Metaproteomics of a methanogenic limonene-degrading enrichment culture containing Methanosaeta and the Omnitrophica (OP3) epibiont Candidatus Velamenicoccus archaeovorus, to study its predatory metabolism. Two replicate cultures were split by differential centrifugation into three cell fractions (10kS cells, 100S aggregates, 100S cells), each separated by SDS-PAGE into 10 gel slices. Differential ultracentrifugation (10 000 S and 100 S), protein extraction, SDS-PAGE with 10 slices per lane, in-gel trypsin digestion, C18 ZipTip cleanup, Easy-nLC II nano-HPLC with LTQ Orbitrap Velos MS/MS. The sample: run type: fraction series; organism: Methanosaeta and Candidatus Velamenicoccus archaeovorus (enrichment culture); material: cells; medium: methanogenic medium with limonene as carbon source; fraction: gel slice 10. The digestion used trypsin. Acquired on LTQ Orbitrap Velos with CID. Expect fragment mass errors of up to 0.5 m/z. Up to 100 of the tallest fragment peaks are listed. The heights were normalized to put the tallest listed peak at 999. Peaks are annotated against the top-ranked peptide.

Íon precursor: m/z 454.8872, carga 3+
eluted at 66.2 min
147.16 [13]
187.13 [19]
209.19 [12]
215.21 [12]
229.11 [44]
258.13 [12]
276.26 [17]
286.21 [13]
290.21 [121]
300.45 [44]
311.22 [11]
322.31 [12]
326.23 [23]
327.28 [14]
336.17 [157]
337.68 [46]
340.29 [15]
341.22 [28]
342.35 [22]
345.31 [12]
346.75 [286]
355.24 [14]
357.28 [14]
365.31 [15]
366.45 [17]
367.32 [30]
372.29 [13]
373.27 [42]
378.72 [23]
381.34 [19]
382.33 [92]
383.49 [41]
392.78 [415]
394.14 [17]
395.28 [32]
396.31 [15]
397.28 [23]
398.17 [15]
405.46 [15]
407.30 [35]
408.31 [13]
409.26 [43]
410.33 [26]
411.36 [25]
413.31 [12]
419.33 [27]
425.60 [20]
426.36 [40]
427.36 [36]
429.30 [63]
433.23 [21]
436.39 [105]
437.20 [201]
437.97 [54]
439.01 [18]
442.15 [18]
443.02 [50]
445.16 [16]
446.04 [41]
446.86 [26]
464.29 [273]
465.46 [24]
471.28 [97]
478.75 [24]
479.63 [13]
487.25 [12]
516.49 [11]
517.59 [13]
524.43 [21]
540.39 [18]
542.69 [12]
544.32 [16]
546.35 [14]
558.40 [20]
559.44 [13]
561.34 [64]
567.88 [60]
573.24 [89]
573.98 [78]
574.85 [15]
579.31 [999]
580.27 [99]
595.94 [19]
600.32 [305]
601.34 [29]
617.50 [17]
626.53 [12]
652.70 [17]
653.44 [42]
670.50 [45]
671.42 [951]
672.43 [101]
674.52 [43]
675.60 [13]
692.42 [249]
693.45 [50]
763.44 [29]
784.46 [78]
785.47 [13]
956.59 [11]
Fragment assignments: {"579.31": "y5", "671.42": "b6", "392.78": "b7^2", "600.32": "b5", "346.75": "y6^2", "464.29": "y4", "692.42": "y6", "336.17": "b6^2", "290.21": "y5^2", "672.43": "b6 M+1", "580.27": "y5 M+1", "471.28": "b4", "382.33": "y7^2", "784.46": "b7", "561.34": "y5-H2O", "567.88": "y10^2", "693.45": "y6 M+1", "229.11": "b2", "407.30": "y3", "601.34": "b5 M+1", "763.44": "y7", "478.75": "b9^2", "465.46": "y4 M+1", "785.47": "b7 M+1", "408.31": "y3 M+1"}
Shortlist:
1) LDLEEALDGMEK, 0.99
Modified residues: none; Calculated mass: 1361.6384 Da; Intensity explained: 69%; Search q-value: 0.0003; Order not shown by the fragments: L1-D2, L3-E4, M10-K12